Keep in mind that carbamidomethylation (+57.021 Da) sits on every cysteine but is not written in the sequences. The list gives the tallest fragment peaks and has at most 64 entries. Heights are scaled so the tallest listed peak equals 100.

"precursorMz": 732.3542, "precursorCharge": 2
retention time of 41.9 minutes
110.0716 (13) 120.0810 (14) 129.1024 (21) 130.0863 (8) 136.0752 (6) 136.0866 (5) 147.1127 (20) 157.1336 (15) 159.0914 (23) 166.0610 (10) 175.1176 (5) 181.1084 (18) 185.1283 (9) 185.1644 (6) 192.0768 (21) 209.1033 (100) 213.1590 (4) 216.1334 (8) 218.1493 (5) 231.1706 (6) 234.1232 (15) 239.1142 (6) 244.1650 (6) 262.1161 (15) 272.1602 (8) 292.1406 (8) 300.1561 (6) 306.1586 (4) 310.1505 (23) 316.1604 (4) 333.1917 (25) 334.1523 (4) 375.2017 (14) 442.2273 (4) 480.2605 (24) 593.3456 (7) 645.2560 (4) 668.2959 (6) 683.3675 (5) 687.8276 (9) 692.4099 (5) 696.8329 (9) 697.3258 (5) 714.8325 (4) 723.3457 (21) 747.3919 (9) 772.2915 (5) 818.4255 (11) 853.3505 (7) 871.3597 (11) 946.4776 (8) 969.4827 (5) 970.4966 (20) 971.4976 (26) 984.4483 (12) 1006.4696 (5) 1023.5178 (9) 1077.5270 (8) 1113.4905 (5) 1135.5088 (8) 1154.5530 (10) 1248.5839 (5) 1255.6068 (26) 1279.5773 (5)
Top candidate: AHTMSEDVIFWK [firm, 99%]
PTMs: none
Chemical formula: C67H98N16O19S
Calculated monoisotopic mass: 1462.6915 Da
Error: +1.6 ppm
Backbone bonds with an ion: 9 of 11
From protein: Clathrin heavy chain (PSYICH_LOCUS11920, A0A9P0GDL2)
Residues: 108-119
Neutral mass: 1462.694 Da
Matched peaks: immonium H (110.0716), immonium F (120.0810), y1-H2O (129.1024), y1-NH3 (130.0863), y1 (147.1127), immonium W (159.0914), a2 (181.1084), VI-CO internal (185.1644), b2 (209.1033), VI internal (213.1590), HT internal (239.1142), b3-H2O (292.1406), FW-CO internal (306.1586), b3 (310.1505), y2 (333.1917), FW internal (334.1523), y3 (480.2605), y4 (593.3456), y11-H2O 2+ (687.8276), y5 (692.4099), y11 2+ (696.8329), precursor-H2O 2+ (723.3457), b7 (772.2915), b8-H2O (853.3505), b8 (871.3597), b9 (984.4483), y8 (1023.5178), y9 (1154.5530), y10 (1255.6068)

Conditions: Organism: Psylliodes chrysocephalus. The sample: material: whole body, adult females (pool of 4). Proteolysis was carried out with trypsin. Instrument = Q Exactive; fragmentation = HCD.